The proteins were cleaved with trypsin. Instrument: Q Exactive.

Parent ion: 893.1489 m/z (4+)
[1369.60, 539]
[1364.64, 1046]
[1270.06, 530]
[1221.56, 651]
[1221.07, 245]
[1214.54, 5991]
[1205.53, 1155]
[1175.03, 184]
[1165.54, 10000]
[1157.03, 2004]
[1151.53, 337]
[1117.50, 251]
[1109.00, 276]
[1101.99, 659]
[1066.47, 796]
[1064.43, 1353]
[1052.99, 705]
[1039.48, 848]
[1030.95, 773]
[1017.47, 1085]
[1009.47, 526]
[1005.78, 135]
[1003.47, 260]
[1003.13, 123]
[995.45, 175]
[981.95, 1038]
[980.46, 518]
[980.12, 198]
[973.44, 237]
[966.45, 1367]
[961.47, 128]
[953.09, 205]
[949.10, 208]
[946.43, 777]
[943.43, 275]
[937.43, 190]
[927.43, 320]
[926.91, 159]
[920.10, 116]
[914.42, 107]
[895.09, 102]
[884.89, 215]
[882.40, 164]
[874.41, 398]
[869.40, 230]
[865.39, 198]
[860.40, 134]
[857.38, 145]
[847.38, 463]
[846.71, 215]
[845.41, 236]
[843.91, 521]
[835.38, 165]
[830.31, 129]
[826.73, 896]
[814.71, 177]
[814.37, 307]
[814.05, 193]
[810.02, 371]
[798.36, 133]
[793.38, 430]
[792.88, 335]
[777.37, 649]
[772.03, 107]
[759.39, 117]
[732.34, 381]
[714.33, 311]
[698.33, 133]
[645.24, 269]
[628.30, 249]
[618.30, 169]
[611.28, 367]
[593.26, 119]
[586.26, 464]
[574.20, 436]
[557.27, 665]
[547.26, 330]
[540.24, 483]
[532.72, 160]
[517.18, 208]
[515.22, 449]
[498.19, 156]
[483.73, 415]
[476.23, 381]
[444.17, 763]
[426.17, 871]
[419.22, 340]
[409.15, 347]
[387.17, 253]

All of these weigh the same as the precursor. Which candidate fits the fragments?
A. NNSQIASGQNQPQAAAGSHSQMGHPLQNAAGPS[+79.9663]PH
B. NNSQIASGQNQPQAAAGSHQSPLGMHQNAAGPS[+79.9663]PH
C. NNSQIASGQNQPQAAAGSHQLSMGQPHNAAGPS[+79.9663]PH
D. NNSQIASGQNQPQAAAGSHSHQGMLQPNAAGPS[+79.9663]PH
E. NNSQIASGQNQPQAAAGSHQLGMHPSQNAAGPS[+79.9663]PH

Select C (NNSQIASGQNQPQAAAGSHQLSMGQPHNAAGPS[+79.9663]PH). Matching b and y ions: 11 for A, 12 for B, 14 for C, 11 for D and 12 for E.

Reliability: confident, 99%
Fragment annotation: 517.18 (y4); 574.20 (y5); 645.24 (y6); 830.31 (y8); 1064.43 (y10); 532.72 (y10++); 1030.95 (y20++); 1066.47 (y21++); 1101.99 (y22++); 1214.54 (y24++); 810.02 (y24+++); 814.37 (y32++++); 557.27 (b5); 628.30 (b6); 995.45 (b20++); 476.23 (y5-H3PO4); 547.26 (y6-H3PO4); 618.30 (y7-H3PO4); 732.34 (y8-H3PO4); 869.40 (y9-H3PO4); 966.45 (y10-H3PO4); 483.73 (y10-H3PO4++); 1151.53 (y12-H3PO4); 1369.60 (y14-H3PO4); 874.41 (y17-H3PO4++); 946.43 (y19-H3PO4++); 981.95 (y20-H3PO4++); 1017.47 (y21-H3PO4++); 1052.99 (y22-H3PO4++); 1165.54 (y24-H3PO4++); 1205.53 (y24-H2O++); 1270.06 (y25-NH3++); 426.17 (b4-H2O); 540.24 (b5-NH3); 611.28 (b6-NH3); 882.40 (b9-H2O); 1221.56 (b12-H2O)